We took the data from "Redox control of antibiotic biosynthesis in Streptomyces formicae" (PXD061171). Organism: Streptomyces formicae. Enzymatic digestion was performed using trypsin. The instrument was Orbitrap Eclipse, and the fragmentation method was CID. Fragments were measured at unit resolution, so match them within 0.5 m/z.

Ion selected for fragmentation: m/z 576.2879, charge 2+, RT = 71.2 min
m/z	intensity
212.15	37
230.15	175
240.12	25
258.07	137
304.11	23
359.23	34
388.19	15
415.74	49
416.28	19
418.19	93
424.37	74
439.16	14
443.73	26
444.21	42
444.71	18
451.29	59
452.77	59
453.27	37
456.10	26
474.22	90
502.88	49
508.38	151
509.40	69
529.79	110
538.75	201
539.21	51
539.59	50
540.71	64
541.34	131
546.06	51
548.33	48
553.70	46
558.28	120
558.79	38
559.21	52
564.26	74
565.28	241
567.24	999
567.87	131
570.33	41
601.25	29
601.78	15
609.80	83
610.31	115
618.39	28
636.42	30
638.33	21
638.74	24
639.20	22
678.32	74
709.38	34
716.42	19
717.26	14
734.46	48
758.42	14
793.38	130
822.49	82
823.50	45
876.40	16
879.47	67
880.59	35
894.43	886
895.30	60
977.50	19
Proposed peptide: (ac)-TNTPSSVFTR
Chance of being right: 0.98
PTMs: acetylation on the N-terminus | Calculated monoisotopic mass: 1150.5619 Da | Precursor error: -0.5 ppm | Intensity explained: 45% | Backbone bonds with an ion: 4 of 9 | Organism: Streptomyces formicae | Neutral mass: 1150.561 Da | Residues the ladder does not order: T1-N2, S5-T9
Annotation: 567.24: prec-H2O²⁺, 894.43: y8, 230.15: a2, 258.07: b2, 793.38: y7, 678.32: y6-H2O, 895.30: y8 iso1, 359.23: b3, 456.10: b4, 240.12: b2-H2O, 977.50: b9, 439.16: b4-NH3